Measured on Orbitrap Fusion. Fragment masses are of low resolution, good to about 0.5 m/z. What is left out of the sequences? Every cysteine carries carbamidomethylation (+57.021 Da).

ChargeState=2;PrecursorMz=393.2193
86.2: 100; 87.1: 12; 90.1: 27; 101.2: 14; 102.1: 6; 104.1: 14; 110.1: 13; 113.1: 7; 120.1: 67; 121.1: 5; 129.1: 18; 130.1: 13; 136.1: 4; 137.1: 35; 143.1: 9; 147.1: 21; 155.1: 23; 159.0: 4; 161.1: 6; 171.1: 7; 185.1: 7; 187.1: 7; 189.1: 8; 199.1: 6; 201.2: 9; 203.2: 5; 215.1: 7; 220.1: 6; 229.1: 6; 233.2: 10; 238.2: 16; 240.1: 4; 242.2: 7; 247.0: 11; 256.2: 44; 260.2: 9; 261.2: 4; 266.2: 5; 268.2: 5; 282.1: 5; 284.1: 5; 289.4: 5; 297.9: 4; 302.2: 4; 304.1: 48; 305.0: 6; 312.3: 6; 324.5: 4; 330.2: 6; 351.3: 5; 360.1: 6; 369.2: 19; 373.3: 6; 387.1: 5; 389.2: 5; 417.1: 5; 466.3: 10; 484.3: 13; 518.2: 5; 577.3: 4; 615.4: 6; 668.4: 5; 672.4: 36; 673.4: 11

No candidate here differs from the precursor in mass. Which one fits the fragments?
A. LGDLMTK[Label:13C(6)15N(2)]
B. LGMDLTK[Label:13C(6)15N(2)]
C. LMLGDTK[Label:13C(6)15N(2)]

Result: B, LGMDLTK[Label:13C(6)15N(2)]. Matched b and y ions: 6 for A, 10 for B and 3 for C.

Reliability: 99%
Labelled peaks: 155.1 is y1, 256.2 is y2, 369.2 is y3, 484.3 is y4, 615.4 is y5, 672.4 is y6, 171.1 is b2, 302.2 is b3, 417.1 is b4, 137.1 is y1-H2O, 238.2 is y2-H2O, 351.3 is y3-H2O, 466.3 is y4-H2O, 284.1 is b3-H2O, 143.1 is a2, 389.2 is a4, 104.1 is immonium M, 673.4 is y6 isotope